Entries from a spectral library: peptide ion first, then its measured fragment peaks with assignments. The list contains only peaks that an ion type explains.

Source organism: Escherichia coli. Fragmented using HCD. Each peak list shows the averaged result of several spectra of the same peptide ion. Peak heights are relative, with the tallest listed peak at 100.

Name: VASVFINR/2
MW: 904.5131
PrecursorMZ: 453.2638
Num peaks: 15
112.087 6 imm R-NH3
120.081 100 imm F
143.118 51 a2
158.093 13 y1-NH3
159.113 9 internal-SV-CO
169.097 6 internal-SV-H2O
171.113 25 b2
175.119 45 y1
187.108 6 internal-SV
240.134 13 b3-H2O
258.144 8 b3
272.135 6 y2-NH3
549.316 18 y4
735.415 22 y6
806.452 7 y7
Match confidence: 0.99

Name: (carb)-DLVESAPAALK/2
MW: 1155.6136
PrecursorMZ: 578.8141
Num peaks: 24
102.055 4 imm E
129.103 12 y1-H2O
130.087 6 y1-NH3
147.113 14 y1
159.040 6 b1
169.098 7 internal-AP
185.165 12 internal-LV-CO
201.124 20 internal-VE-CO
213.160 6 internal-LV
229.119 21 internal-VE
240.135 20 internal-APA
244.130 13 a2
260.197 10 y2
272.124 100 b2
331.234 10 y3
343.198 6 a3
353.220 9 internal-PAAL
371.192 20 b3
499.324 47 y5
570.362 13 y6
657.393 37 y7
768.426 13 y8-H2O
786.437 67 y8
885.506 16 y9
Match confidence: 0.99

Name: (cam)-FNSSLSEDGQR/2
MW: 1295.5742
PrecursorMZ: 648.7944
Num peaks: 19
101.071 4 imm Q
120.081 13 imm F
158.092 1 y1-NH3
175.119 15 y1
177.102 100 a1
186.087 1 internal-GQ
302.113 2 b2-NH3
319.140 23 b2
360.199 34 y3
388.160 2 b3-H2O
406.172 6 b3
475.225 7 y4
604.269 8 y5
691.301 35 y6
804.385 21 y7
891.417 21 y8
978.450 41 y9
1075.466 8 y10-NH3
1092.494 15 y10
Match confidence: 0.99

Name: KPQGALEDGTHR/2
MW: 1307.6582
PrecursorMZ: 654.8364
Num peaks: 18
101.071 22 imm Q
110.072 100 imm H
175.119 68 y1
198.124 17 internal-PQ-CO
209.129 17 b2-NH3
226.119 30 internal-PQ
226.157 20 b2
336.205 24 b3-H2O
470.250 65 y4
590.791 17 y11++
591.285 20 y11++ iso1
645.838 18 parent-H2O++
714.322 18 y6
827.407 25 y7
955.468 67 y9
1066.505 28 y10-NH3
1083.535 29 y10
1180.574 49 y11
Match confidence: 0.99